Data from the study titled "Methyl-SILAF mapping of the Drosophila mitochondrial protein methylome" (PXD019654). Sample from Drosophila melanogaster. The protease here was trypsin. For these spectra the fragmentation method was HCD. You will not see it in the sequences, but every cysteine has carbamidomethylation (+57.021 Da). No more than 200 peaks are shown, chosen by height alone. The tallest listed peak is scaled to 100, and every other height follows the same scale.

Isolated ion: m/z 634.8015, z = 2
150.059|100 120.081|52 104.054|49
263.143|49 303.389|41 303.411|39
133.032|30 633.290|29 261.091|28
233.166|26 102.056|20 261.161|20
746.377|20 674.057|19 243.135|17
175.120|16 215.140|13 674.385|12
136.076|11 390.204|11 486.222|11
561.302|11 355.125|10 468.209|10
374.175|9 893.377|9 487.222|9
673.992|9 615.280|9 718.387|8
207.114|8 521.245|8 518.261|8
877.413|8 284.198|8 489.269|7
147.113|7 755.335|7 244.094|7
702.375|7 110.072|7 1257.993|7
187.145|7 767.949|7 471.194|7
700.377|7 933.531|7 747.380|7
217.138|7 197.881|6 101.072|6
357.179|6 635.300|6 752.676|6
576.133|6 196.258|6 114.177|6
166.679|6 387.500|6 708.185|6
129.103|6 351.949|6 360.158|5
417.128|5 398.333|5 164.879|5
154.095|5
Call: FLEQDIMELM
Reliability: firm
Other candidates: none in contention
PTMs: none; Molecular formula: C56H89N11O18S2; Mass error: +4.4 ppm; Matched intensity: 51%; Backbone bonds with an ion: 7 of 9; Protein: carboxylesterase (clt, Q9W2F4); Protein positions: 315-324; Specificity: one end was not made by the enzyme; Order not shown by the fragments: F1-L2, D5-I6
Ion assignments:
| m/z | ion |
|---|---|
| 150.059 | y1 |
| 263.143 | y2 |
| 261.161 | b2 |
| 390.204 | b3 |
| 518.261 | b4 |
| 746.377 | b6 |
| 877.413 | b7 |
| 374.175 | y3-18 |
| 615.280 | b5-18 |
| 233.166 | a2 |
| 215.140 | internal LE-28 |
| 243.135 | internal LE |
| 244.094 | internal QD |
| 261.091 | internal ME |
| 357.179 | internal QDI |
| 360.158 | internal DIM |
| 486.222 | internal LEQD |
| 101.072 | Imm-Q |
| 102.056 | Imm-E |
| 104.054 | Imm-M |
| 120.081 | Imm-F |
| 747.380 | b6 M+1 |